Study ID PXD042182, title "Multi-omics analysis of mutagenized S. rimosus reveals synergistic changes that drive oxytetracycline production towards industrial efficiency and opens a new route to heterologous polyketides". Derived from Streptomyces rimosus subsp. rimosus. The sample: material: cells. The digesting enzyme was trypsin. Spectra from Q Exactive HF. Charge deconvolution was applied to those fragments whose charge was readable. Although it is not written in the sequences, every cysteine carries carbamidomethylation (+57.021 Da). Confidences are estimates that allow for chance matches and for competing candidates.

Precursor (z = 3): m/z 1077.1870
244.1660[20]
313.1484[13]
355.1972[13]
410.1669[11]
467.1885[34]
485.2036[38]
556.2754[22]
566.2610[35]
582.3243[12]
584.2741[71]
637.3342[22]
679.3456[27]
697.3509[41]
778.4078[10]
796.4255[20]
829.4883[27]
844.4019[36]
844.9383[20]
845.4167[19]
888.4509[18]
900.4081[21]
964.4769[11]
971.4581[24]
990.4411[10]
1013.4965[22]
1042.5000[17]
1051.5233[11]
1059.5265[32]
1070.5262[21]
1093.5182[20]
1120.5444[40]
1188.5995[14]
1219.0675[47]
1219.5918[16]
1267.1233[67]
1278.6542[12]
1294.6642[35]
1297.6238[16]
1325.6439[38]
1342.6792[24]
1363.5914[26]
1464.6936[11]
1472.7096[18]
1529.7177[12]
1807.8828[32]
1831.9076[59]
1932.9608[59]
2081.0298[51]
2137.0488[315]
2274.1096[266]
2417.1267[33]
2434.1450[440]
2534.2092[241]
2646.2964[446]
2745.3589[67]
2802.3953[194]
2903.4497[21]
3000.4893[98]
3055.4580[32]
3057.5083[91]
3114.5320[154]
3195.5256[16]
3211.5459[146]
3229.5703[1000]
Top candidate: DGGPTGVLVCHGFTGSPQSVRPWAEYLADR, probability 0.99
Modified residues: only the fixed ones
Chemical formula: C142H213N41O44S
Theoretical neutral mass: 3228.5411 Da
Precursor error: -0.6 ppm
Intensity explained: 78%
Taxon: Streptomyces rimosus
Observed mass: 3228.539 Da
Residues the ladder does not order: G12-F13, G15-R21, P22-E25, Y26-D29
Peak annotations:
internal PTGV	355.1972
b5-H2O	410.1669
b6-H2O	467.1885
b6	485.2036
a7	556.2754
b7-H2O	566.2610
b7	584.2741
y5	637.3342
b8-H2O	679.3456
b8	697.3509
b9-H2O	778.4078
b9	796.4255
b11	1093.5182
y9	1120.5444
y22++	1267.1233
b13	1297.6238
y16	1831.9076
y17	1932.9608
y19	2137.0488
y20	2274.1096
y21-NH3	2417.1267
y21	2434.1450
y23	2646.2964
y24	2745.3589
y25	2802.3953
y26	2903.4497
y27	3000.4893
b29	3055.4580
y28	3057.5083
y29	3114.5320
prec	3229.5703